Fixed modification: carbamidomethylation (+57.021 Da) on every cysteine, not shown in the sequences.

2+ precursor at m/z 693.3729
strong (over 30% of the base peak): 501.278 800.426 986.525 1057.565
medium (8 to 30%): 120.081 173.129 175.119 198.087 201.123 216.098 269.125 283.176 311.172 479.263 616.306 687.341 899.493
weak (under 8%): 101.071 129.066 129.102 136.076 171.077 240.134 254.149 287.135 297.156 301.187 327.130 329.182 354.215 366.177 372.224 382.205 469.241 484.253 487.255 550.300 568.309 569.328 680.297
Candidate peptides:
#1 GASIASVLADPASAR [near certain]
PTMs: none
Chemical formula: C58H100N18O21
Calculated monoisotopic mass: 1384.7310 Da
Error: +0.1 ppm
Intensity explained: 79%
Bonds covered: 10 of 14
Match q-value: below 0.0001
Taxon: Myxococcus xanthus
Order not fixed by the main ion series: G1-A2, P11-A14
Peak identities: y(5) = 501.278 | y(8) = 800.426 | y(10) = 986.525 | y(11) = 1057.565 | y(7) = 687.341 | b(3) = 216.098 | b(4)-H2O = 311.172 | y(9) = 899.493 | internal-SI = 201.123 | y(6) = 616.306 | b(3)-H2O = 198.087 | y(1) = 175.119 | internal-SI-CO = 173.129 | a(2) = 101.071 | a(4) = 301.187 | b(4) = 329.182 | b(5)-H2O = 382.205 | b(2) = 129.066 | b(7)-H2O = 568.309 | y(5)-NH3 = 484.253 | b(6)-H2O = 469.241 | b(6) = 487.255

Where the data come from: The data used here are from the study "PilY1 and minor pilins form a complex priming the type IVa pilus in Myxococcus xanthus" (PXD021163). organism=Myxococcus xanthus DK 1622. The sample: strain: DK1622 derivative. Cleaved with trypsin. The spectra were recorded on Q Exactive.